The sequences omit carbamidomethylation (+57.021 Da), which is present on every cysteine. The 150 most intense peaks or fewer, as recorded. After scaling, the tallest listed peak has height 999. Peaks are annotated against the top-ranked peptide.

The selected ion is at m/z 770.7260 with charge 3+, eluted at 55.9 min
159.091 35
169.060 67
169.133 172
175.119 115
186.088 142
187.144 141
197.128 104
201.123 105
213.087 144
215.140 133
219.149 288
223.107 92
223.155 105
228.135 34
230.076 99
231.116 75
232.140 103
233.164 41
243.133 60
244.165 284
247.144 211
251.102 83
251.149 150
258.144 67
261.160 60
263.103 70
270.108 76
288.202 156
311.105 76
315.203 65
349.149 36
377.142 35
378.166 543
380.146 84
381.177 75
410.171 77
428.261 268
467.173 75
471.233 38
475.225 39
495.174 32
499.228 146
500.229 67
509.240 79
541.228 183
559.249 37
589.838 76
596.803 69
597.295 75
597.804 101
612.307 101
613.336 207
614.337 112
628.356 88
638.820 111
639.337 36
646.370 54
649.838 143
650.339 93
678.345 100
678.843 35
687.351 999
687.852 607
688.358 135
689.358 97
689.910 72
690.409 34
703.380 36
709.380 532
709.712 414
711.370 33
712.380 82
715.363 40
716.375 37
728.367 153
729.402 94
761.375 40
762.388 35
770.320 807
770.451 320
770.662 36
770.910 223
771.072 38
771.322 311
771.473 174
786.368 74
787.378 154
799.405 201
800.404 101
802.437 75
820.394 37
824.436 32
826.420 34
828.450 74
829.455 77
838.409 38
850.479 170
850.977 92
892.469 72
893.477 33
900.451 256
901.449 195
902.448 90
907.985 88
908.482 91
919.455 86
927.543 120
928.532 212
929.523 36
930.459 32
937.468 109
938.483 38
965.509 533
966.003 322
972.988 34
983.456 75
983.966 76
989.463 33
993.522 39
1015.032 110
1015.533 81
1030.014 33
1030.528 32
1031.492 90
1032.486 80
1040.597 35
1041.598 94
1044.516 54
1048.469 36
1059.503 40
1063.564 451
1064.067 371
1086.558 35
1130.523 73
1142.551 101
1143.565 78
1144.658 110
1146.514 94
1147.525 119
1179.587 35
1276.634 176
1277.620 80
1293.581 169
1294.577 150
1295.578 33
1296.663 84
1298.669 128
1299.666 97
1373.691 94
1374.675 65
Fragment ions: 244.165 [y2], 315.203 [y3], 628.356 [y6], 729.402 [y7], 892.469 [y8], 993.522 [y9], 1179.587 [y11], 1276.634 [y12], 638.820 [y12 2+], 1373.691 [y13], 687.351 [y13 2+], 261.160 [b2], 838.409 [b7], 937.468 [b8], 712.380 [y7-NH3], 678.345 [y13-H2O 2+], 728.367 [y14-NH3 2+], 820.394 [b7-H2O], 919.455 [b8-H2O], 233.164 [a2], 349.149 [int(QGY)], 381.177 [int(PPGE)], 678.843 [y13-H2O 2+ iso1], 687.852 [y13 2+ iso1], 688.358 [y13 2+ iso2], 893.477 [y8 iso1]
Best candidate: LFTQGYQVPPGETYTAIEAPK, very strong
Molecular formula: C107H160N24O33 | Calculated mass: 2309.1580 Da | Bonds covered: 11 of 20 | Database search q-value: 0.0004 | Source protein: Complex I-49kD (PSYICH_LOCUS192, A0A9P0CHT5) | Precursor neutral mass: 2309.156 Da

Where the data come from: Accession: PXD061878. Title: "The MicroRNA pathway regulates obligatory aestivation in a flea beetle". Taxon: Psylliodes chrysocephalus. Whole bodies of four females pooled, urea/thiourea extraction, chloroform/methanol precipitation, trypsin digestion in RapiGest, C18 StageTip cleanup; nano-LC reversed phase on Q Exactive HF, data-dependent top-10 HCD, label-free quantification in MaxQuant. The sample was digested using trypsin. The fragmentation method was HCD.